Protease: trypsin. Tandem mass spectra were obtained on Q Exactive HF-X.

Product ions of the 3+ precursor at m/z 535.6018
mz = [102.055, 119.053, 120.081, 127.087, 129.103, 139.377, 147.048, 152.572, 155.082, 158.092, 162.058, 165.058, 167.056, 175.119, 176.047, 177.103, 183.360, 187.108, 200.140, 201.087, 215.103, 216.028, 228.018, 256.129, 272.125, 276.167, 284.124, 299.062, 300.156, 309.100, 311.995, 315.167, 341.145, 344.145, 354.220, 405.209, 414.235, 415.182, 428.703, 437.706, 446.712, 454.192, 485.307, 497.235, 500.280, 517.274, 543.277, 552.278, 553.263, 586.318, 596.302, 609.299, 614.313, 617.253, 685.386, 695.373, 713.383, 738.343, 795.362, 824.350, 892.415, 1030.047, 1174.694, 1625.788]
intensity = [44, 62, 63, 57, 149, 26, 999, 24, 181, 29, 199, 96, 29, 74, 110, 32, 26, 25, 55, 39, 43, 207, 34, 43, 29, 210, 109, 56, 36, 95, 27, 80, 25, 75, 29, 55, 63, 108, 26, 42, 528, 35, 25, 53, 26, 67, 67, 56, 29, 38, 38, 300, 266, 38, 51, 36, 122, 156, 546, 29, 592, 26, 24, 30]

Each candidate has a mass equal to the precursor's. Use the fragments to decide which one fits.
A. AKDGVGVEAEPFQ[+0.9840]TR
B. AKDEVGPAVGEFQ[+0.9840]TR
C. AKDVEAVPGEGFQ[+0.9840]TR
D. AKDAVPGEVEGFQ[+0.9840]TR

Choice C (AKDVEAVPGEGFQ[+0.9840]TR).

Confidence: very strong
Marked peaks: Imm-E 102.055; Imm-F 120.081; int PG-CO 127.087; int PG 155.082; y1-NH3 158.092; y1 175.119; int DV-CO 187.108; b2 200.140; int EA 201.087; int DV 215.103; y2 276.167; int PGE 284.124; int VEA 300.156; b3 315.167; int PGEG 341.145; int DVE 344.145; y3 405.209; b4 414.235; int DVEA 415.182; y8-H2O²⁺ 437.706; y8²⁺ 446.712; b5 543.277; y4 552.278; a6 586.318; b6-H2O 596.302; y5 609.299; b6 614.313; int PGEGFQ[+0.9840] 617.253; a7 685.386; b7-H2O 695.373; b7 713.383; y6 738.343; y7 795.362; y8 892.415